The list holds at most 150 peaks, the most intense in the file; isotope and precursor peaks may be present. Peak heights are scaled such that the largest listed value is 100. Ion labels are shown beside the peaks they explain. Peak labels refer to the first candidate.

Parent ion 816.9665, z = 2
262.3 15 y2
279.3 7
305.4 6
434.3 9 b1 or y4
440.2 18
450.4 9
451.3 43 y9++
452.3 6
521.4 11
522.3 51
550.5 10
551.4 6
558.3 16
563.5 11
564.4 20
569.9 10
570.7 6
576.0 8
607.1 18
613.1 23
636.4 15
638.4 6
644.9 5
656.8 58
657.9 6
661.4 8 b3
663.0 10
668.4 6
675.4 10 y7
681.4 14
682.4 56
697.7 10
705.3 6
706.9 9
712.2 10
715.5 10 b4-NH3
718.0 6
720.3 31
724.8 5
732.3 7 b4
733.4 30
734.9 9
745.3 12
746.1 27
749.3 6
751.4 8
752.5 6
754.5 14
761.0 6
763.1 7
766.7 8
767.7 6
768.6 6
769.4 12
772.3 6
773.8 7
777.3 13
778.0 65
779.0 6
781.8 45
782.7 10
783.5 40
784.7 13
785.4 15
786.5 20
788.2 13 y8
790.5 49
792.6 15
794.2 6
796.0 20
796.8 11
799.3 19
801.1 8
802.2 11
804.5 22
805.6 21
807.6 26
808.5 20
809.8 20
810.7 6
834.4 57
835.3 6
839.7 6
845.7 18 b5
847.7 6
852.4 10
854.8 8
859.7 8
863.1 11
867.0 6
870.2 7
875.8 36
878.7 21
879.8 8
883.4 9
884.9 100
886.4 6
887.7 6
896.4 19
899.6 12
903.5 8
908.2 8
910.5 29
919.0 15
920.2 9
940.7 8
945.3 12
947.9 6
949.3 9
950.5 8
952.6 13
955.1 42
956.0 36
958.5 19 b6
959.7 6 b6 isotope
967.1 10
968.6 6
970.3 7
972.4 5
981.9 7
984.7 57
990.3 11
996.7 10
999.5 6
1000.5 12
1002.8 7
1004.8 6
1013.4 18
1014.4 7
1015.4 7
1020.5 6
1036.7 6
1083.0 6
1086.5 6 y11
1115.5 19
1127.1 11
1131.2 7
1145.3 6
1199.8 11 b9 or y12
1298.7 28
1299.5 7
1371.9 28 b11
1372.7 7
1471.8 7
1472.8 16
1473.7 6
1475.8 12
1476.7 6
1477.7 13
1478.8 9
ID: [TMTpro]-ELNALIGLAGDSR, 95%
Share of listed intensity explained: 9%
Cleavages seen: 6 of 12
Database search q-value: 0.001
Protein match: EF-hand calcium-binding domain-containing protein 14 (EFCAB14, O75071)
Residues: 6-18
Organism: Homo sapiens
Precursor neutral mass: 1631.918 Da
Stretches of unproven order: E1-L2, G7-D11, S12-R13

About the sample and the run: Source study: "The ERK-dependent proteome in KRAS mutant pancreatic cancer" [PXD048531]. The sample material stems from Homo sapiens. Sample conditions: material: cultured cells; health: pancreatic ductal adenocarcinoma (KRAS mutant); extract: total peptides (global proteome); multiplexed conditions: SCH772984 1 uM vs vehicle (DMSO), 1 h and 24 h; fraction: 8. Digest: trypsin. Acquisition details: instrument Orbitrap Fusion Lumos, fragmentation CID. Fragment tolerance: 0.5 m/z.